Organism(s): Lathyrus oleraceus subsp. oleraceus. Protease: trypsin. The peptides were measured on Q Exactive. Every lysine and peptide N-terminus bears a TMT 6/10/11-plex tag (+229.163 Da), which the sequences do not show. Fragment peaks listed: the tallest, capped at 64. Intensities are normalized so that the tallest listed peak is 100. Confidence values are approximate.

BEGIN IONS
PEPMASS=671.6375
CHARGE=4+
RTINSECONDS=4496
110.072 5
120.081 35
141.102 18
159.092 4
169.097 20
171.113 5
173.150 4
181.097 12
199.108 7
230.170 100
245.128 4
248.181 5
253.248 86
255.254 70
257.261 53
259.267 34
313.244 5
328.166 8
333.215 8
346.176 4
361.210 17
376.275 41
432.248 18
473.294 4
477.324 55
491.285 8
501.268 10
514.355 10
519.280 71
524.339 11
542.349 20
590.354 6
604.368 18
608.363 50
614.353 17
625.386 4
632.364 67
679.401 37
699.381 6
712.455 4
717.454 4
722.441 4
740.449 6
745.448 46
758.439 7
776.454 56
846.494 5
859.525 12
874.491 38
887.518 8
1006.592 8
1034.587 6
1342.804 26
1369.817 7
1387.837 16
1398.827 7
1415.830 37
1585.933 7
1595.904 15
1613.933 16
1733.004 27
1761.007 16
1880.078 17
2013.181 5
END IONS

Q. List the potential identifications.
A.
- MASILEPSKPTFFPAMTK (99%)

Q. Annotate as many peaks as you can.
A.
ion	m/z
intact tag	230.170
b3	519.280
b4	632.364
y5	776.454
y2	477.324
y3	608.363
b5	745.448
y1	376.275
b6	874.491
b9	1415.830
y4	679.401
imm(F)	120.081
a12	1733.004
int PA	169.097
int PSK	542.349
b2	432.248
a4	604.368
int PA-CO	141.102
b4-H2O	614.353
b1	361.210
b11	1613.933
a9	1387.837
b12	1761.007
int PT-H2O	181.097
int PSK-H2O	524.339
b3-H2O	501.268
int PTF-H2O	328.166
int PSKPTF	887.518
a1	333.215
a3	491.285
int PT	199.108
y5-H2O	758.439
a11	1585.933
y3-H2O	590.354
int PSKPT	740.449
a6	846.494
int PT-CO	171.113
int PTF	346.176
a5	717.454
int FP	245.128

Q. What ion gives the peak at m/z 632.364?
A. m/z 632.364, ion b4, the first 4 residues (MASI), charge 1+.

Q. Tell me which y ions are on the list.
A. y1, y2, y3, y4 and y5.